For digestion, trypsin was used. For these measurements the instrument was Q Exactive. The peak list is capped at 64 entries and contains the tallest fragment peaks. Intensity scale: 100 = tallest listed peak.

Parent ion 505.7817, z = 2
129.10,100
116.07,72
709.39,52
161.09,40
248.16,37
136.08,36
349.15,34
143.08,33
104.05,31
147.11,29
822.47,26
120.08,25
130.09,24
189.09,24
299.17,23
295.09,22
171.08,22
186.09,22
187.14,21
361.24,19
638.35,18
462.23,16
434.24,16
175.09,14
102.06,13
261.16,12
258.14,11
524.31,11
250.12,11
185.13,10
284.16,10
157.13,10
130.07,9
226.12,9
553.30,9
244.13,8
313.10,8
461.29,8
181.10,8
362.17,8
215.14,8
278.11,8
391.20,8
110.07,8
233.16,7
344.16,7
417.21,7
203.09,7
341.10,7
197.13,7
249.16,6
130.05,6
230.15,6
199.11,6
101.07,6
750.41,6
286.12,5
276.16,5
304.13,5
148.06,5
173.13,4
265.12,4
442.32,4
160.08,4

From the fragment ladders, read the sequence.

Precursor m/z 505.7817 at 2+ works out to 1009.549 Da neutral mass.

y-ion series, C-terminus onward, starting at 19.018 (water plus a proton):
y1 147.11: +128.09 = K
y2 248.16: +101.05 = T
y3 361.24: +113.08 = L/I
y4 524.31: +163.07 = Y
y5 638.35: +114.04 = N
y6 709.39: +71.04 = A
y7 822.47: +113.08 = L/I
From the last y ion to the whole peptide (MH+): 188.09 = possibly S + T

These singly charged ions give only part of the sequence: <188.09>LANYLTK. L stands for leucine or isoleucine, which have the same mass.

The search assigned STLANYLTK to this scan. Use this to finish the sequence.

Gap 188.09 -> ST (188.080)
Whole peptide: calculated 1009.544 Da, measured 1009.549.

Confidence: almost certain
What each peak is:
y(1)-H2O: 129.10
y(1)-NH3: 130.09
immonium Y: 136.08
y(1): 147.11
a(2): 161.09
b(2)-H2O: 171.08
b(2): 189.09
y(2)-H2O: 230.15
y(2): 248.16
b(3)-H2O: 284.16
int. LAN: 299.17
int. ANY: 349.15
y(3): 361.24
int. NYL: 391.20
int. LANY: 462.23
y(4): 524.31
y(5): 638.35
y(6): 709.39
y(7): 822.47